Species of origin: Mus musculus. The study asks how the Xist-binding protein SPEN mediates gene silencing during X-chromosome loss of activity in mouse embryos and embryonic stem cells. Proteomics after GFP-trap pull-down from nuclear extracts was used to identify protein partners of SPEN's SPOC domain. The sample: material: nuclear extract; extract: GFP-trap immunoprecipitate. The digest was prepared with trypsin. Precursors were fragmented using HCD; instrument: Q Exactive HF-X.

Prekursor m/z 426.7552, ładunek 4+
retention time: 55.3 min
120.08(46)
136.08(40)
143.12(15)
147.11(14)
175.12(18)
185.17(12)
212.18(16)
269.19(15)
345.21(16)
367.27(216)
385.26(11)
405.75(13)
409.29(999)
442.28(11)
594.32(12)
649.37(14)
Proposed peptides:
#1 VLPPPAGYVPIRTPAR - tentative
Identified fragments:
120.08(46) <n/a>
136.08(40) <immonium Y>
143.12(15) <n/a>
147.11(14) <n/a>
175.12(18) <y1>
185.17(12) <a2>
212.18(16) <n/a>
269.19(15) <n/a>
345.21(16) <n/a>
367.27(216) <n/a>
385.26(11) <n/a>
405.75(13) <y7^2>
409.29(999) <n/a>
442.28(11) <n/a>
594.32(12) <n/a>
649.37(14) <y12^2>